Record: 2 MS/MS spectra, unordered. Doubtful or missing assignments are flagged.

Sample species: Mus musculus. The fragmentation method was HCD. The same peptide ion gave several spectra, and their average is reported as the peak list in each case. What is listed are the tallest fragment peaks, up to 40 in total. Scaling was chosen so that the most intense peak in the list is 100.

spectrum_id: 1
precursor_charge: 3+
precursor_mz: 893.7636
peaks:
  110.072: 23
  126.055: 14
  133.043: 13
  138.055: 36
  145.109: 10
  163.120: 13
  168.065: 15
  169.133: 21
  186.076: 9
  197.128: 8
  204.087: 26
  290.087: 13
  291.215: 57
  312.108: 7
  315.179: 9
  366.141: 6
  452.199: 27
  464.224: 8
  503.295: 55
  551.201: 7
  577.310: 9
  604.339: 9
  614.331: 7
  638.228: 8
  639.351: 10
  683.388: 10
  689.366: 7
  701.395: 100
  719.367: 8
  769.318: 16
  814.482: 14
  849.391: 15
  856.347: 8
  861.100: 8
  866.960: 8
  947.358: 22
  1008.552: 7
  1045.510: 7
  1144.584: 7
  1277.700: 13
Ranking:
1. (itraq4)-S(ph)TSSSLC(cam)PVVC(cam)PTAGHIPTPDK(itraq4) (prob. 0.65)
2. (itraq4)-STSS(ph)SLC(cam)PVVC(cam)PTAGHIPTPDK(itraq4) (prob. 0.15)
3. (itraq4)-STS(ph)SSLC(cam)PVVC(cam)PTAGHIPTPDK(itraq4) (prob. 0.10)
4. (itraq4)-ST(ph)SSSLC(cam)PVVC(cam)PTAGHIPTPDK(itraq4) (prob. 0.05)
Localization is not certain.
Marked peaks for the first candidate: 110.07 (imm(H)), 133.04 (imm(C(cam))), 145.11 (tag ion), 169.13 (PV-CO internal), 197.13 (PV internal), 291.22 (y1), 312.11 (b1), 315.18 (b2-H3PO4), 464.22 (PTAGH internal), 503.30 (y3), 577.31 (PTAGHI internal), 604.34 (y4), 639.35 (y11(2+)), 683.39 (y5-H2O), 689.37 (b6-H3PO4), 701.40 (y5), 719.37 (y12(2+)), 769.32 (b6-H2O), 814.48 (y6), 849.39 (b7-H3PO4), 861.10 (precursor-H3PO4(3+)), 866.96 (y15(2+)), 947.36 (b7), 1008.55 (y8), 1045.51 (b9-H3PO4), 1144.58 (b10-H3PO4), 1277.70 (y11)

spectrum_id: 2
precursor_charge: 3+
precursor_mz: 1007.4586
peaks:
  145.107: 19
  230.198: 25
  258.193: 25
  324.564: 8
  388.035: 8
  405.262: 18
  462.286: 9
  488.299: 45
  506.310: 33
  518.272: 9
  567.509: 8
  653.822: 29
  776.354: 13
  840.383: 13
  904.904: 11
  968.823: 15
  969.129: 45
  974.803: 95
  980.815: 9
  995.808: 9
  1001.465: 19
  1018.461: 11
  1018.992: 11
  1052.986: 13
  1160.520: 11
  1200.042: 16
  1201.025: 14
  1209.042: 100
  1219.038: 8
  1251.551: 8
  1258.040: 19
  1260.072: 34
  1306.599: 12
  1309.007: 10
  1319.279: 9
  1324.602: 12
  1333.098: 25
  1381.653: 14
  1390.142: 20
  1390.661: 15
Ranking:
1. (itraq4)-LFTPTNS(ph)QVEEEDK(itraq4)EEEENATGR (prob. 0.70)
2. (itraq4)-LFTPT(ph)NSQVEEEDK(itraq4)EEEENATGR (prob. 0.20)
Localization is not certain.
Marked peaks for the first candidate: 145.11 (tag ion), 230.20 (a1), 258.19 (b1), 405.26 (b2), 488.30 (b3-H2O), 506.31 (b3), 518.27 (y5), 653.82 (y10(2+)), 776.35 (y7), 840.38 (y13(2+)), 904.90 (y14(2+)), 974.80 (precursor-H3PO4(3+)), 1001.47 (precursor-H2O(3+)), 1018.46 (y16(2+)), 1052.99 (y17-H3PO4(2+)), 1160.52 (y19-H3PO4(2+)), 1209.04 (y20-H3PO4(2+)), 1258.04 (y20(2+)), 1324.60 (b10-NH3), 1333.10 (y22-H3PO4(2+))